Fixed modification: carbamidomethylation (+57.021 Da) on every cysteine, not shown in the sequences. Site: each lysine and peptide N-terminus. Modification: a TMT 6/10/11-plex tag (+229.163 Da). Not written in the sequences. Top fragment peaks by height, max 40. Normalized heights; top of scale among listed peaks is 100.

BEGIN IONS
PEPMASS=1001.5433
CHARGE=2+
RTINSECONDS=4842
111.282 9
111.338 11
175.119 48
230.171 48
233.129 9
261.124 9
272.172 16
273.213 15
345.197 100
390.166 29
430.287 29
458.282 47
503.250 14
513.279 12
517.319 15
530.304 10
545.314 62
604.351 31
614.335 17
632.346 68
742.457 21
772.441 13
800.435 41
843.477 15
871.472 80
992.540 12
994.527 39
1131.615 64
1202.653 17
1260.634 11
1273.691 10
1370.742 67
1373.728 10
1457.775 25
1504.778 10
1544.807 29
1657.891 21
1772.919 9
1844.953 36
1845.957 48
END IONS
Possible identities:
#1 DLSSPAAPYELVNQLR (confident)
Chemical formula: C86[13C]4H145N22[15N]O28
Intensity explained: 78%
Bond coverage: 11 of 15
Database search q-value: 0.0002
Measured neutral mass: 2001.072 Da
Assigned peaks: 345.197 = b1; 871.472 = b7; 632.346 = b4; 1370.742 = y12; 545.314 = b3; 175.119 = y1; 230.171 = intact tag; 458.282 = b2; 800.435 = b6; 604.351 = a4; 1544.807 = y14; 430.287 = a2; 390.166 = int. PYE; 1457.775 = y13; 742.457 = y6; 1657.891 = y15; 1202.653 = y10; 614.335 = b4-H2O; 843.477 = a7; 517.319 = a3; 503.250 = int. PYEL; 772.441 = a6; 513.279 = y4-NH3; 992.540 = p-H2O^2+; 1260.634 = b10; 1273.691 = y11; 1373.728 = b11; 530.304 = y4; 261.124 = int. PY; 233.129 = int. PY-CO

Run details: This one is from Synechococcus elongatus PCC 7942 = FACHB-805. Conditions of this sample: strain: PCC 7942; time: dawn; extract: soluble supernatant fraction. Proteins were subjected to digestion with trypsin. The instrument was Orbitrap Fusion Lumos, and the fragmentation method was HCD.